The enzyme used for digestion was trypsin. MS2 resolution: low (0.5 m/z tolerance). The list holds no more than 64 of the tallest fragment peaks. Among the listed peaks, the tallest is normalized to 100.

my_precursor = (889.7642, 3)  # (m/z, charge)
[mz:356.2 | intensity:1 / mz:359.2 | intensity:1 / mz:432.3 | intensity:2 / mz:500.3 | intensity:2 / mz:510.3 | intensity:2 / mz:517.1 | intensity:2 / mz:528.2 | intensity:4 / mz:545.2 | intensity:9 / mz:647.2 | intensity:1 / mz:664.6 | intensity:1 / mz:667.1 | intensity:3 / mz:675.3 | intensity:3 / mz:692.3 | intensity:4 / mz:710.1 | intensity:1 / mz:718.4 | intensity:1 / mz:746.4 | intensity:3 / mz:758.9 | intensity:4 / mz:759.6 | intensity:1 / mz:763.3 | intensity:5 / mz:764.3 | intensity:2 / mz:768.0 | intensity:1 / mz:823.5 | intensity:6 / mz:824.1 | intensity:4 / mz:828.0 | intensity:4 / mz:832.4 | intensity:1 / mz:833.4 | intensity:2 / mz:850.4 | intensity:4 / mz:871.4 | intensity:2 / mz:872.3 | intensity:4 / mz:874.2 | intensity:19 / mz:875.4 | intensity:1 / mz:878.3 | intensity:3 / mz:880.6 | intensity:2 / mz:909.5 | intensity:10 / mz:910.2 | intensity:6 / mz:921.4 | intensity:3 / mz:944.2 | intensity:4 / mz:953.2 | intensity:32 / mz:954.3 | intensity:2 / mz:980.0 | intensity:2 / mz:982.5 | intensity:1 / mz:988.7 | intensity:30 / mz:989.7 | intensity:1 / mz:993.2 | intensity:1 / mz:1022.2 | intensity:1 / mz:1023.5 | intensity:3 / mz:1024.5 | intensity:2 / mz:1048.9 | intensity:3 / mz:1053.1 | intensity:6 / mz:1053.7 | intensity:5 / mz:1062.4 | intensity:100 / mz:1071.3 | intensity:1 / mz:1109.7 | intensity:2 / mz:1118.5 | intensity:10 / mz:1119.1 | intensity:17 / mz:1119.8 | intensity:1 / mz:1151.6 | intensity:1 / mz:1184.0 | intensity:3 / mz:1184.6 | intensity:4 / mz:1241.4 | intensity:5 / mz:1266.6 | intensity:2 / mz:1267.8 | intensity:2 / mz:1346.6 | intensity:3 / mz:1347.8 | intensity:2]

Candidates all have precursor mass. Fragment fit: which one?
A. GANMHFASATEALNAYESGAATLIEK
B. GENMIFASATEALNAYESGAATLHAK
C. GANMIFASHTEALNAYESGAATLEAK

B: GENMIFASATEALNAYESGAATLHAK. Looking at matched b and y ions, we get 2 for A, 21 for B and 3 for C.

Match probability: 99%
What each peak is:
432.3: b4
528.2: b5-17
545.2: b5
667.1: y13(2+)
675.3: b6-17
692.3: b6
758.9: y15(2+)
763.3: b7
764.3: b7 13C
823.5: y16(2+)
850.4: b8
874.2: y17(2+)
909.5: y18(2+)
921.4: b9
953.2: y19(2+)
988.7: y20(2+)
1053.1: y21-18(2+)
1062.4: y21(2+)
1118.5: y22(2+)
1184.0: y23(2+)
1241.4: y24(2+)